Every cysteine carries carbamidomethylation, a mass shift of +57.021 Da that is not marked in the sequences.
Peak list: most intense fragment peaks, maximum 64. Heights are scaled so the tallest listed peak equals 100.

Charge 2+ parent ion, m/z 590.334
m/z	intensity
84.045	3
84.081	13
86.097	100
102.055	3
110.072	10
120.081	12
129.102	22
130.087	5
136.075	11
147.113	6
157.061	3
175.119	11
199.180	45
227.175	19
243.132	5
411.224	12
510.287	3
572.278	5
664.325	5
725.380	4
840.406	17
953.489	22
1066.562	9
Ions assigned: y1 +K = 147.113 | y3 +YT = 411.224 | y4 +V = 510.287 | y6 +NT = 725.380 | y7 +D = 840.406 | y8 +I = 953.489 | y9 +L = 1066.562 | b2 +IL = 227.175 | y1-H2O = 129.102 | y1-NH3 = 130.087 | a2 = 199.180 | imm. K-NH3 = 84.081 | imm. L/I = 86.097 | imm. Y = 136.075
Leading candidate: ILIDNTVYTK
Estimated confidence: confident, 99%
Chemical formula: C54H90N12O17 | Explained intensity: 83% | Cleavages seen: 7 of 9 | From protein: Transportin, putative (PBANKA_1126400, A0A509AP82) | Precursor neutral mass: 1178.653 Da

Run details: Digest: trypsin. Instrument used: Q Exactive Plus.